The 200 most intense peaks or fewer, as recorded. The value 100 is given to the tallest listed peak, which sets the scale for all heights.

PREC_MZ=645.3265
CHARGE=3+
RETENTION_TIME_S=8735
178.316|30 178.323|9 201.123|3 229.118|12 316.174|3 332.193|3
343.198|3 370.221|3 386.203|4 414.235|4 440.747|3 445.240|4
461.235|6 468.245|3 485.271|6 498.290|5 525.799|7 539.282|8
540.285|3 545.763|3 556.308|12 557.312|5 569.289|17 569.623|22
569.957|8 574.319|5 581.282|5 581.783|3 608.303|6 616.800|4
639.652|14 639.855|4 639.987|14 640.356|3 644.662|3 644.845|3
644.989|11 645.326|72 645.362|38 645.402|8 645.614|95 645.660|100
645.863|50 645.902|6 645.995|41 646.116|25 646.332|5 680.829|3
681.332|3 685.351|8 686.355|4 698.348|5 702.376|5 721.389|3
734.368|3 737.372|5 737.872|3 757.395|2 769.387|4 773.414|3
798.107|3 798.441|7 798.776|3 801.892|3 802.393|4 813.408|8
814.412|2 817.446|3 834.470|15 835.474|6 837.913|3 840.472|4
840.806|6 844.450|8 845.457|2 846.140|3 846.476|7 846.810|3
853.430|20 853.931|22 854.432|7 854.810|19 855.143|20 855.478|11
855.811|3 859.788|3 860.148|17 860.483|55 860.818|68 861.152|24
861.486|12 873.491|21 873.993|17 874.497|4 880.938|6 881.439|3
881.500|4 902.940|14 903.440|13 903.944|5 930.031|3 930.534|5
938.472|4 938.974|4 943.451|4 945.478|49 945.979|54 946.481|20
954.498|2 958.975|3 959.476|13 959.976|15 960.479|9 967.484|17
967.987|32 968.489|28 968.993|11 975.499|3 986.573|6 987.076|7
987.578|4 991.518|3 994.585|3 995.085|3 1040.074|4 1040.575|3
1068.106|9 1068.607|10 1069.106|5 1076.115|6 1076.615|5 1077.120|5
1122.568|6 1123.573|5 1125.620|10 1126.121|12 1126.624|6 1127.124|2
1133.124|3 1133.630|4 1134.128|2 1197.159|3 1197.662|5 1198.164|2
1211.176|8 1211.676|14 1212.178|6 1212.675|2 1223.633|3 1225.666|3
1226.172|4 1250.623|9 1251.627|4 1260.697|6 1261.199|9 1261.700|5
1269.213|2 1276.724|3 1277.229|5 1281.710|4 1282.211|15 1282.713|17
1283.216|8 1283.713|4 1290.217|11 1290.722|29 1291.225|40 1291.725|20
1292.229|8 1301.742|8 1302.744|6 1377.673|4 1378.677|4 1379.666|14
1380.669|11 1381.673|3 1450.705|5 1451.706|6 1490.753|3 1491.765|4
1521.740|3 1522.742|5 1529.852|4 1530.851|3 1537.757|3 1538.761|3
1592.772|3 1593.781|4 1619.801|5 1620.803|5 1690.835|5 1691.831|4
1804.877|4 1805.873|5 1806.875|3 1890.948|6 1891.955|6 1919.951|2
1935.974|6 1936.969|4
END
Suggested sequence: LDPAAAEQFFAAQIEANK (confidence 99%)
Mods: none; Elemental formula: C87H132N22O28; Monoisotopic mass: 1932.9581 Da; Precursor mass error: -0.2 ppm; Explained intensity: 29%; Bonds covered: 17 of 17; Neutral mass: 1932.958 Da; Order not shown by the fragments: none
Peak identities:
201.123: a2
229.118: b2
316.174: z3
332.193: y3
343.198: c3
414.235: c4
461.235: y4
468.245: b5
485.271: c5
539.282: b6
540.285: b6+i
556.308: c6
557.312: c6+i
569.289: y16^3
569.623: y16^3+i
569.957: y16^3+2i
574.319: y5
639.652: parent-17^3
639.987: parent-17^3+i
645.326: parent^3
685.351: c7
686.355: c7+i
698.348: y12^2
702.376: y6
757.395: z7
769.387: y14^2
773.414: y7
813.408: c8
814.412: c8+i
844.450: y8
845.457: y8+i
853.430: y16^2
853.931: y16^2+i
854.432: y16^2+2i
902.940: z17^2
903.440: z17^2+i
903.944: z17^2+2i
967.484: parent^2
967.987: parent^2+i
968.489: parent^2+2i
968.993: parent^2+3i
975.499: z9
991.518: y9
1122.568: z10
1123.573: z10+1
1250.623: z11
1251.627: z11+1
1377.673: c13
1378.677: c13+i
1379.666: z12
1380.669: z12+1
1381.673: z12+1+i
1450.705: z13
1451.706: z13+1
1490.753: c14
1491.765: c14+i
1521.740: z14
1522.742: z14+1
1537.757: y14
1538.761: y14+i
1592.772: z15
1593.781: z15+1
1619.801: c15
1620.803: c15+i
1690.835: c16
1691.831: c16+i
1804.877: c17
1805.873: z17+1
1806.875: z17+1+i

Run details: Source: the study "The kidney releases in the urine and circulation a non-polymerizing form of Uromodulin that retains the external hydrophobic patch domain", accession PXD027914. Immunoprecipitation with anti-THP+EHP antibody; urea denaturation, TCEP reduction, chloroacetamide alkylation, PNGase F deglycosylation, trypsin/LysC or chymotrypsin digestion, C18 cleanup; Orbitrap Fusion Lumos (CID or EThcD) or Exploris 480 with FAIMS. Recorded for this sample: organism: Homo sapiens; method: Orbitrap Fusion Lumos, trypsin digest, EThcD. The sample was digested using trypsin. Peptide fragmentation: EThcD.